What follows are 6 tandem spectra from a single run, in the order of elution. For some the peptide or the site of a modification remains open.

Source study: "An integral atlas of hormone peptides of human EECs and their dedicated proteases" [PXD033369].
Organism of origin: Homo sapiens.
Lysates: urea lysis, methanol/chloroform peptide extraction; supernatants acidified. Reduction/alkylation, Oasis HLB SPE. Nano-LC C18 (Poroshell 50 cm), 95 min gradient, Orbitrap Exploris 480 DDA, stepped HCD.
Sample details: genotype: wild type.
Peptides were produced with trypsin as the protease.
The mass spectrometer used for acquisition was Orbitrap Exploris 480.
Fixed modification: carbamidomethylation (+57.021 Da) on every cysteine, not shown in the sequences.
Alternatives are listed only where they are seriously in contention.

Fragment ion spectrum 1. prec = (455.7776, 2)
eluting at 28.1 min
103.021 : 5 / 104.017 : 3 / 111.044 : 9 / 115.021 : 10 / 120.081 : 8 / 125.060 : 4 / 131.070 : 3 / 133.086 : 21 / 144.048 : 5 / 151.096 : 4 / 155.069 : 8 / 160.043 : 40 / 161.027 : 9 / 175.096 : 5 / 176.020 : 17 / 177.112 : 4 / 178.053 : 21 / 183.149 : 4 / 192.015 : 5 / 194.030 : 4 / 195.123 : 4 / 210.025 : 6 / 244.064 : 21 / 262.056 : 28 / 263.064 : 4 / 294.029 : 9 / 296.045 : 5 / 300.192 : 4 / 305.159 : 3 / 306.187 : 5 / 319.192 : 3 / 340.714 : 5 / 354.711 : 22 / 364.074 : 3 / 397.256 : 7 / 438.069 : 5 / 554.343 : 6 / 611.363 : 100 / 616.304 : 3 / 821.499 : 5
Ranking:
1. ALRAAAGPLA (0.55)
Ions assigned:
300.192 → y(3)
306.187 → b(7) 2+
354.711 → b(8) 2+
554.343 → b(6)
611.363 → b(7)
821.499 → b(9)

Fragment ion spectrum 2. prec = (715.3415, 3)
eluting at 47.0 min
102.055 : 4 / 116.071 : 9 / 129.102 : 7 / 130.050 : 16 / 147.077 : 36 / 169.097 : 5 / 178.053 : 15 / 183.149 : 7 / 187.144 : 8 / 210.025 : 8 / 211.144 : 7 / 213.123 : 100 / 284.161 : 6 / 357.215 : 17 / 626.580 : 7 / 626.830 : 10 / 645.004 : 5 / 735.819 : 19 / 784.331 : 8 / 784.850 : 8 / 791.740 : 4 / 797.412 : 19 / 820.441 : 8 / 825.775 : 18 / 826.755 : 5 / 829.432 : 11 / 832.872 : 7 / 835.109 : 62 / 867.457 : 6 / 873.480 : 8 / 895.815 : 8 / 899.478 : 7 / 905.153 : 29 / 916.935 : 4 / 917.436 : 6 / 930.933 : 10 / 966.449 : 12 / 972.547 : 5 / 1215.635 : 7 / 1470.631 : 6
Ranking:
1. CPPCTPERLAACGPPPVAPP (0.90)
Calculated mass: 2143.0013 Da
Termini: one end was not made by the enzyme
Residues the ladder does not order: C1-G13, P16-V17
Ions assigned:
102.055 → imm(E)
116.071 → y(1)
213.123 → y(2)
284.161 → y(3)
735.819 → b(13) 2+
832.872 → b(15) 2+
930.933 → b(17) 2+
966.449 → b(18) 2+
1470.631 → b(13)

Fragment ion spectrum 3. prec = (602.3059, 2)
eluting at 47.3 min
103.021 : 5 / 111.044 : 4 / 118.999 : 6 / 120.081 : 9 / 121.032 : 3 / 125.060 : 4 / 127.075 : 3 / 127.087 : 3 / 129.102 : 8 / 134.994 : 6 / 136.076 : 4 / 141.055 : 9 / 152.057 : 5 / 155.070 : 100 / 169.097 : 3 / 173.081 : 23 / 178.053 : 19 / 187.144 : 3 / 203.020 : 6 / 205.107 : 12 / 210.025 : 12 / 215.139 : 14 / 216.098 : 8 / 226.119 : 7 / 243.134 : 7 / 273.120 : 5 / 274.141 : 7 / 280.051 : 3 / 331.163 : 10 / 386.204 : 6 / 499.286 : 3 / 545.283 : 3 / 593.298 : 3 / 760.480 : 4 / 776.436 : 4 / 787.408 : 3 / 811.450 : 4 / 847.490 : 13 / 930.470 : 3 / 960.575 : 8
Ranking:
1. NTGIICTIGPAS (0.90)
Calculated mass: 1202.5965 Da
Termini: one end was not made by the enzyme
Residues the ladder does not order: N1-T2, C6-I8, P10-S12
Ions assigned:
216.098 → b(2)
273.120 → b(3)
274.141 → y(3)
331.163 → y(4)
386.204 → b(4)
499.286 → b(5)
593.298 → parent-H2O 2+
930.470 → b(9)

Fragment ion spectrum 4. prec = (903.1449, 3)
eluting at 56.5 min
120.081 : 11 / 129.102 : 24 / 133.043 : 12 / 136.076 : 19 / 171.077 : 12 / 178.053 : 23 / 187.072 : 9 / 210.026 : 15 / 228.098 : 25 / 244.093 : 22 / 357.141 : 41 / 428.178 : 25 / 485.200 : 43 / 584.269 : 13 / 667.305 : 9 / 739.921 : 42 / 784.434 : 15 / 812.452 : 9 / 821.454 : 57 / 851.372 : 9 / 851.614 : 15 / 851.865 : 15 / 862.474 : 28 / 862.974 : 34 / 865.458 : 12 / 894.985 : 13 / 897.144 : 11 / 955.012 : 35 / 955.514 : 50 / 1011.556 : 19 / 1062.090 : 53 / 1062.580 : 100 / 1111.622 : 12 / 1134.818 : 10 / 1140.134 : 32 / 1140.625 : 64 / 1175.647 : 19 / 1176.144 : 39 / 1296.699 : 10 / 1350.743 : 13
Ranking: no reliable match

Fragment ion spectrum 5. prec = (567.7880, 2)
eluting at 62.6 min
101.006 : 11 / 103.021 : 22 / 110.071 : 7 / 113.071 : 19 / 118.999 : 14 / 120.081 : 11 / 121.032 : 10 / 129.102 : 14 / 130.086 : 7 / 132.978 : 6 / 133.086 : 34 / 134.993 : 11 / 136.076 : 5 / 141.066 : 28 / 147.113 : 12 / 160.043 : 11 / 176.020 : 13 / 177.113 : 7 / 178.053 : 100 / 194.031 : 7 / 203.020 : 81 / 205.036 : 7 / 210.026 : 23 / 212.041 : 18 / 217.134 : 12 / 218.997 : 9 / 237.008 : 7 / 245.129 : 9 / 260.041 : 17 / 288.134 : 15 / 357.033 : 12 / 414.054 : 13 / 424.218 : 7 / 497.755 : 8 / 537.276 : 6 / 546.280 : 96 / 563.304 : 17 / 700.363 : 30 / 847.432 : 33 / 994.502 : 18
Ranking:
1. LENGGTSLSEK (0.60)
Ions assigned:
129.102 → y(1)-H2O
130.086 → y(1)-NH3
147.113 → y(1)
546.280 → y(5)-NH3
563.304 → y(5)

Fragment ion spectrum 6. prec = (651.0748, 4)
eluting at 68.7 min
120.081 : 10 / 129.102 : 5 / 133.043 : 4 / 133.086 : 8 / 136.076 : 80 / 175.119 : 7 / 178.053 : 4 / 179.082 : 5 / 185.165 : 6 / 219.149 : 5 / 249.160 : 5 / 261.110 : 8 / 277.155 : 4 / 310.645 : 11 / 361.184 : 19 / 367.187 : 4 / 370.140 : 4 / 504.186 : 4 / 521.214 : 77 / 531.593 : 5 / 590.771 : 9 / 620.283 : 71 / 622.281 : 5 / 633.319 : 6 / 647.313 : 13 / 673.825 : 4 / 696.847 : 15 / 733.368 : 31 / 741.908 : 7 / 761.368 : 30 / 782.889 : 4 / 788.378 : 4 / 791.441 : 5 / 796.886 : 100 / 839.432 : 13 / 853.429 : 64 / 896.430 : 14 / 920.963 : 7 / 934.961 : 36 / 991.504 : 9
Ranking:
1. FVNQHLCGSHLVEALYLVCGER (0.99)
Calculated mass: 2600.2628 Da
Termini: one end was not made by the enzyme
Residues the ladder does not order: F1-N3, Q4-H10, C19-E21
Ions assigned:
120.081 → imm(F)
133.043 → imm(C(cam))
136.076 → imm(Y)
175.119 → y(1)
219.149 → a(2)
249.160 → int. LY-CO
261.110 → y(4) 2+
277.155 → int. LY
310.645 → y(5) 2+
361.184 → b(3)
367.187 → y(6) 2+
504.186 → y(4)-NH3
521.214 → y(4)
531.593 → b(14) 3+
590.771 → b(10) 2+
620.283 → y(5)
647.313 → b(11) 2+
696.847 → b(12) 2+
733.368 → y(6)
761.368 → b(13) 2+
788.378 → b(14)-NH3 2+
796.886 → b(14) 2+
853.429 → b(15) 2+
896.430 → y(7)
934.961 → b(16) 2+
991.504 → b(17) 2+